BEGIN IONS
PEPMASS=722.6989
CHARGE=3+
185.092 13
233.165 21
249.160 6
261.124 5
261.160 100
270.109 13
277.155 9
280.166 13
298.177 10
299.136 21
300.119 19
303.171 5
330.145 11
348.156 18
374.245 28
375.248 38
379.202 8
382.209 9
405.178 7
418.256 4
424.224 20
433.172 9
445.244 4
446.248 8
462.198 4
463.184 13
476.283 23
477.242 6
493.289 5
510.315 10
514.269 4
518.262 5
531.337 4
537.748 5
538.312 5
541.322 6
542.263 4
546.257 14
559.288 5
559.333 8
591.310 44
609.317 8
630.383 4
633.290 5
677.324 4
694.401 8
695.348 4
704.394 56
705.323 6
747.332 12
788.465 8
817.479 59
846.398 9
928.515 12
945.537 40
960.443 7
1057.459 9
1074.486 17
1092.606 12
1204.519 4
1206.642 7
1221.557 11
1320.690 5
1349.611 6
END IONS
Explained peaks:
  476.283 y4
  591.310 y5 +D
  704.394 y6 +I
  817.479 y7 +L
  945.537 y8 +Q
  1092.606 y9 +F
  1206.642 y10 +N
  1320.690 y11 +N
  270.109 b3 +PGD
  433.172 b4 +Y
  546.257 b5 +L
  633.290 b6 +S
  747.332 b7 +N
  846.398 b8 +V
  960.443 b9 +N
  1074.486 b10 +N
  1221.557 b11 +F
  1349.611 b12 +Q
  928.515 y8-NH3
  1057.459 b10-NH3
  1204.519 b11-NH3
  405.178 a4
  518.262 a5
  249.160 int(YL-CO)
  277.155 int(YL)
Call: PGDYLSNVNNFQLIDSTLR - 99%
Theoretical neutral mass: 2165.0753 Da; Bond coverage: 13 of 18; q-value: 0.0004; Protein match: Homocitrate synthase, cytosolic isozyme (LYS20, P48570); Precursor neutral mass: 2165.075 Da

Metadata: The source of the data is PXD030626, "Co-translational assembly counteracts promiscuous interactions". The specimen is from Saccharomyces cerevisiae. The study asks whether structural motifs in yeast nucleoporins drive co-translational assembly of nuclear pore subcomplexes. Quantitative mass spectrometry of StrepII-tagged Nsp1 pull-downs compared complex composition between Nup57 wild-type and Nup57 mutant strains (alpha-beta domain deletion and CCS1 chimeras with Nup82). Experimental condition: material: affinity pull-down eluate. Proteins were cut into peptides with trypsin. MS used: Orbitrap Fusion Lumos. Charge deconvolution was applied to those fragments whose charge was readable.